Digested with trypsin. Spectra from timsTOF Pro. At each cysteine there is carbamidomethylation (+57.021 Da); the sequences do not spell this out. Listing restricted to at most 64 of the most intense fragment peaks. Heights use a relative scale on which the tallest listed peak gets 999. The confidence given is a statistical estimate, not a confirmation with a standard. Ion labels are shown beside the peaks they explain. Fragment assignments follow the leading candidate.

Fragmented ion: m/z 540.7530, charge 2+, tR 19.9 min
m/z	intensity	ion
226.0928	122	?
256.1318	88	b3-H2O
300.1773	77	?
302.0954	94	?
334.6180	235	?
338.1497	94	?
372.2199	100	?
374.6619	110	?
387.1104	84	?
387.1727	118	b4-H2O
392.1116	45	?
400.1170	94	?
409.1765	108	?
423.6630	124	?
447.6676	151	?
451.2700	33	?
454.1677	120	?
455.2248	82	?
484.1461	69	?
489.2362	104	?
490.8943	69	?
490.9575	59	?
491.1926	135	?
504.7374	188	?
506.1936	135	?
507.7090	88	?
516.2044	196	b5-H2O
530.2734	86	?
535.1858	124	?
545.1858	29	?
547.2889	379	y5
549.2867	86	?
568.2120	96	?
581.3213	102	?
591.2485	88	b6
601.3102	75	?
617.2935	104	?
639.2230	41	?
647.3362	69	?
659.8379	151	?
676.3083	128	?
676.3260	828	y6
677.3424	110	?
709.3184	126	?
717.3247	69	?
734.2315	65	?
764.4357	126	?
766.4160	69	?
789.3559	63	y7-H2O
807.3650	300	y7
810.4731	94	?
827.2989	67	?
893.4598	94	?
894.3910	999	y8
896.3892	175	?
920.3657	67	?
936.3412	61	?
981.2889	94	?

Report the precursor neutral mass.
First m/z − 1.00728, then × 2: 1079.491 Da.

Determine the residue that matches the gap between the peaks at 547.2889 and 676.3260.
Difference 129.0371, in line with glutamate (E) (residue mass 129.0426).

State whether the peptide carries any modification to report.
No modifications to list.

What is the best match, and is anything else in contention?
SVSMEGSVER
ID confidence: 99%

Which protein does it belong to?
Uncharacterized protein (CCNA_03308, A0A0H3CC07), residues 2 to 11.

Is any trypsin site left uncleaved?
No, none.

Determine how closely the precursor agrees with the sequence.
Theoretical m/z 540.7531; mass error -0.3 ppm.